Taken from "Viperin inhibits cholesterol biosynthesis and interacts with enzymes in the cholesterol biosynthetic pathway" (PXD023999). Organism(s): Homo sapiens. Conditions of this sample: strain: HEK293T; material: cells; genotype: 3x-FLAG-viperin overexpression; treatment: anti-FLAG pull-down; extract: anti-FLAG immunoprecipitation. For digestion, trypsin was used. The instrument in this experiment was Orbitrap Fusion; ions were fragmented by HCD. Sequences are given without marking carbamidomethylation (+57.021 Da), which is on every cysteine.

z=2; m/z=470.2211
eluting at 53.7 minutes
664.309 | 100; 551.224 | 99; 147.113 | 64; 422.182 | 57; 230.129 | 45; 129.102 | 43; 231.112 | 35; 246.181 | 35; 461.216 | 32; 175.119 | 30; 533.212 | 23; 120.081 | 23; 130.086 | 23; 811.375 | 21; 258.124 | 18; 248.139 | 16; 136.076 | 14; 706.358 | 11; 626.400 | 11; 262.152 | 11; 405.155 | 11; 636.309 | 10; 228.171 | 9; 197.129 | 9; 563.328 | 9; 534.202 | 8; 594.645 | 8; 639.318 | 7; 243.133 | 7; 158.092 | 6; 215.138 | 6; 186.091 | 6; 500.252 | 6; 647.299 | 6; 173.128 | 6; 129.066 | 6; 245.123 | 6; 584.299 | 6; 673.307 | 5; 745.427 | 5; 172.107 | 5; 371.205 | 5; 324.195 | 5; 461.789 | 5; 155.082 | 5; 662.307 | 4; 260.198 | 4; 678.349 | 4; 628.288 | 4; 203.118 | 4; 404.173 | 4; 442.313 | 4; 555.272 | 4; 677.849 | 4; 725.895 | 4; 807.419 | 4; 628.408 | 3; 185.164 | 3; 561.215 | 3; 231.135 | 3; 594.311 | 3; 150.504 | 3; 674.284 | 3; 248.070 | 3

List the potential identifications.
QFLECSR (prob. 99%)

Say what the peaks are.
120.081 immonium F, 158.092 y1-NH3, 175.119 y1, 215.138 int LE-CO, 243.133 int LE, 245.123 y2-NH3, 248.070 int CS, 248.139 a2, 258.124 b2-H2O, 262.152 y2, 371.205 b3-H2O, 404.173 y3-H2O, 405.155 y3-NH3, 422.182 y3, 461.216 parent-H2O²⁺, 500.252 b4-H2O, 533.212 y4-H2O, 534.202 y4-NH3, 551.224 y4, 664.309 y5, 811.375 y6

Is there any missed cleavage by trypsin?
There are none.

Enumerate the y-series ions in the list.
y1, y2, y3, y4, y5 and y6.

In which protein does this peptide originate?
Importin-11 (IPO11, Q9UI26), residues 248 to 254.

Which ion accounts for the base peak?
m/z 664.309 is identified as y5, representing the last 5 residues (LECSR), charge 1+.